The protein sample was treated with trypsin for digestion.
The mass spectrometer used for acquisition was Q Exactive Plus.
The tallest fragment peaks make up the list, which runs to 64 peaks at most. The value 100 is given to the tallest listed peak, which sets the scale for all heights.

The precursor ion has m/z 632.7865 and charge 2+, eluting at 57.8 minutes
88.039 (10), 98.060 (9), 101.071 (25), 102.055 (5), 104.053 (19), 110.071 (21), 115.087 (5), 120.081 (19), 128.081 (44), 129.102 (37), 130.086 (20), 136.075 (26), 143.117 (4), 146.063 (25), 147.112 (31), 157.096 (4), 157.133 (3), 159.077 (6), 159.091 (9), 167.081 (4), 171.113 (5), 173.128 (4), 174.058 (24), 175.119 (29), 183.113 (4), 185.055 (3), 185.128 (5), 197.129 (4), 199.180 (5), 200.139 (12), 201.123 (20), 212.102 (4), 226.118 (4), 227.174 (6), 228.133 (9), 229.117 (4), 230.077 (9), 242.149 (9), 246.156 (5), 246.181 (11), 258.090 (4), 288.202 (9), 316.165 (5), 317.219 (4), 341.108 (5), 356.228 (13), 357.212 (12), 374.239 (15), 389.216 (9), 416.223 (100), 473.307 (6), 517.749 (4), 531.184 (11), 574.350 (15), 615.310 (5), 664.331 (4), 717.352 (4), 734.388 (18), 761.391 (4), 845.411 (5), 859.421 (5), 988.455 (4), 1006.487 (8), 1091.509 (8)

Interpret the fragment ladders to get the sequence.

The neutral mass is 1263.558 Da for the 2+ precursor at m/z 632.7865.

From the C-terminus, the y series, with water plus one proton (19.018) as its origin:
y1 147.112: +128.094 = K
y2 246.181: +99.069 = V
y3 374.239: +128.058 = Q
y4 473.307: +99.068 = V
y5 574.350: +101.043 = T
y6 734.388: +160.038 = C(+57.02)
y? 1091.509: +357.121 = residues not identified by this step
Last y ion to whole peptide (MH+): 173.06 = M with the terminal +42.01

Take a proton (1.007) as the start and read the b series from the N-terminus:
b1 174.058: +173.051 = M with the terminal +42.01
b? 531.184: +357.126 = residues not identified by this step

These singly charged ions give only part of the sequence: [+42.0106]-M(357.126 Da)C[+57.0215]TVQVK.

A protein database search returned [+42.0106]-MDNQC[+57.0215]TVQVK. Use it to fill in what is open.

- DNQ: calculated 357.128, observed 357.126
Its calculated mass is 1263.559 Da, and the precursor gives 1263.558.

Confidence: almost certain
Fragment ions: 147.112 [y_1] | 246.181 [y_2] | 374.239 [y_3] | 473.307 [y_4] | 574.350 [y_5] | 734.388 [y_6] | 1091.509 [y_9] | 174.058 [b_1] | 531.184 [b_4] | 129.102 [y_1-H2O] | 130.086 [y_1-NH3] | 356.228 [y_3-H2O] | 357.212 [y_3-NH3] | 717.352 [y_6-NH3] | 845.411 [y_7-NH3] | 146.063 [a_1] | 88.039 [immonium D] | 101.071 [immonium Q] | 104.053 [immonium M]